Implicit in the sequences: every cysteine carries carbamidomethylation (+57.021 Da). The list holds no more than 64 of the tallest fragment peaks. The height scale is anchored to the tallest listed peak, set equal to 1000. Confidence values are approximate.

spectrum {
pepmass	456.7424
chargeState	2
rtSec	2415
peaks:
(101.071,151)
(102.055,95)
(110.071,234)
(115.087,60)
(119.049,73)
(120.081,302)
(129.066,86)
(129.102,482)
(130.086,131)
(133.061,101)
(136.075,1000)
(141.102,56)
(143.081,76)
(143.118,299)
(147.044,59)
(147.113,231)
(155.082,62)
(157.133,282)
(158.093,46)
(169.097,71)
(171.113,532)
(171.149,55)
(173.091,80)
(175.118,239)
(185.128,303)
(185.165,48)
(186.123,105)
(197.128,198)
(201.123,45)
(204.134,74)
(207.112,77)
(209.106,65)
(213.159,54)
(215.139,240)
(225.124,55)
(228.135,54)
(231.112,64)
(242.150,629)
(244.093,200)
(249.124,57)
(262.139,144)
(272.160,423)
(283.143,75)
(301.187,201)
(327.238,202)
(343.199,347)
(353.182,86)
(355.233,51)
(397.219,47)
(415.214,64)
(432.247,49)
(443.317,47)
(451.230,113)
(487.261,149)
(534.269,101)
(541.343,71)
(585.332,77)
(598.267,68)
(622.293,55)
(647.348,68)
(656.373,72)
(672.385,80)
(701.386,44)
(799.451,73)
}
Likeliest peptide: (pyro)-QLQQAVDK
Probability correct: 99%
Theoretical neutral mass: 911.4712 Da | Precursor error: -1.1 ppm | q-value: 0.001 | Precursor neutral mass: 911.470 Da | Residues whose order the peaks leave open: Q1-L2, A5-V6
Fragment assignments: 147.113 is y1; 262.139 is y2; 432.247 is y4; 225.124 is b2; 353.182 is b3; 129.102 is y1-H2O; 130.086 is y1-NH3; 343.199 is y3-H2O; 415.214 is y4-NH3; 207.112 is b2-H2O; 534.269 is b5-H2O; 197.128 is a2; 101.071 is imm. Q

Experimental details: This sample is of Cupriavidus metallidurans CH34 origin. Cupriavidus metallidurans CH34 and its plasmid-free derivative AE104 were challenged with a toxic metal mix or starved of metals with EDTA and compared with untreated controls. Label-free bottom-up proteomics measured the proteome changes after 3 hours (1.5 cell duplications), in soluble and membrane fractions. Experimental condition: medium: Tris-buffered mineral salt medium with sodium gluconate. The digestion used trypsin. The fragmentation method was HCD, and the measurements were made on Orbitrap Exploris 480.